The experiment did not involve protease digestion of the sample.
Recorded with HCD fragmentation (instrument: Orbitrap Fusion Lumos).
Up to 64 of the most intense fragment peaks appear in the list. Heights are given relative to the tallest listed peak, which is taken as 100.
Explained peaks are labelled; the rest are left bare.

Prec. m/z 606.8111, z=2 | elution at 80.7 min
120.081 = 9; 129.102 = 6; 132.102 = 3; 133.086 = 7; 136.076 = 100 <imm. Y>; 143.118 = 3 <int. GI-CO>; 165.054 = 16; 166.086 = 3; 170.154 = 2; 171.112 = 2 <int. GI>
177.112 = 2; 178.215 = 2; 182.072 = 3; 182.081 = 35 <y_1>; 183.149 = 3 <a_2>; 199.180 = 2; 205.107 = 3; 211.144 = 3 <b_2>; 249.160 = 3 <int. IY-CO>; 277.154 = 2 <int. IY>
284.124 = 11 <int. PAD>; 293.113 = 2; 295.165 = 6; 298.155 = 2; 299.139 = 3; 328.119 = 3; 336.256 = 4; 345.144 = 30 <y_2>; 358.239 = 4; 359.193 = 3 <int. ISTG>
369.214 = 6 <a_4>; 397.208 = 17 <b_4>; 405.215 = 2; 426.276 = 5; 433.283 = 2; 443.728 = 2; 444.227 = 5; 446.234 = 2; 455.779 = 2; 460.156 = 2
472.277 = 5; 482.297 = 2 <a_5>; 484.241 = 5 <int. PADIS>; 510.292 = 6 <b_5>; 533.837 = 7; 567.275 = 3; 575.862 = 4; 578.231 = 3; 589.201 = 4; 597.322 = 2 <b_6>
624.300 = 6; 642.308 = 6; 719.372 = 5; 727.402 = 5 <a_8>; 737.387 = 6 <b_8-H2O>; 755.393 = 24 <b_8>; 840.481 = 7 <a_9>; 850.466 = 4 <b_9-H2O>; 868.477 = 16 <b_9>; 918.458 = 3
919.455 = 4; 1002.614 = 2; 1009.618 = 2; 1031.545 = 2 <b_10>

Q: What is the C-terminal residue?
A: Y = tyrosine.

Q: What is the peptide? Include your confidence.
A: LPADISTGIYY
Chance of being right: 99%

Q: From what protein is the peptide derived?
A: Riboflavin kinase (RFK, Q969G6), residues 38 to 48.